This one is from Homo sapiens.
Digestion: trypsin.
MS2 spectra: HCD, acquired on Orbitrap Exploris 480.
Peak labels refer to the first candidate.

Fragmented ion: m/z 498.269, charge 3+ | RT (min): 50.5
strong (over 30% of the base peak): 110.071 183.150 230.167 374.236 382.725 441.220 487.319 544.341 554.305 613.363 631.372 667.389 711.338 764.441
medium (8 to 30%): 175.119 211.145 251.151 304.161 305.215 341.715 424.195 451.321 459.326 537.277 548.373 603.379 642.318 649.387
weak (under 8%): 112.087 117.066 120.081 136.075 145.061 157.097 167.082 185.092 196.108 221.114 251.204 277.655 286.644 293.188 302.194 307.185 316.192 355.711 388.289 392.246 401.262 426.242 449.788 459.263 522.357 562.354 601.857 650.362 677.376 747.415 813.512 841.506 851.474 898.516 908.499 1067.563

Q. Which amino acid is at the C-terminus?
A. R = arginine.

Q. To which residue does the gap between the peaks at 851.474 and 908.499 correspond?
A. The residue mass of glycine (G) is 57.021, which matches the gap of 57.025.

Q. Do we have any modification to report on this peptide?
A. Yes, it has a TMTpro tag on the N-terminus and phosphorylation on S1.

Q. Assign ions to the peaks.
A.
* 554.31 = y4+
* 764.44 = y6+
* 667.39 = y5+
* 441.22 = y3+
* 544.34 = b3-H3PO4+
* 631.37 = b4-H3PO4+
* 487.32 = b2-H3PO4+
* 110.07 = imm. H
* 711.34 = b4-H2O+
* 382.73 = y6++
* 183.15 = internal-PL-CO
* 175.12 = y1+
* 211.15 = internal-PL
* 424.20 = y3-NH3+
* 305.22 = tag ion
* 251.15 = internal-LH
* 642.32 = b3+
* 304.16 = y2+
* 537.28 = y4-NH3+
* 221.11 = y3++
* 167.08 = internal-SP-H2O
* 747.42 = y6-NH3+
* 851.47 = y7+
* 277.66 = y4++
* 908.50 = y8+
* 157.10 = internal-SP-CO
* 185.09 = internal-SP
* 112.09 = imm. R-NH3
* 650.36 = y5-NH3+
* 117.07 = internal-GS-CO
* 841.51 = b6-H3PO4+
* 426.24 = y7++
* 145.06 = internal-GS

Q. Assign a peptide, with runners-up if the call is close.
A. [+304.2071]-S[+79.9663]LGSPLLHER (confidence 0.99)

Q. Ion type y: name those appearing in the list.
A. y1, y2, y3, y4, y5, y6, y7 and y8.

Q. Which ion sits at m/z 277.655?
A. What appears at m/z 277.655 is y4++, namely the last 4 residues (LHER), charge 2+.

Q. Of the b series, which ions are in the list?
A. b3.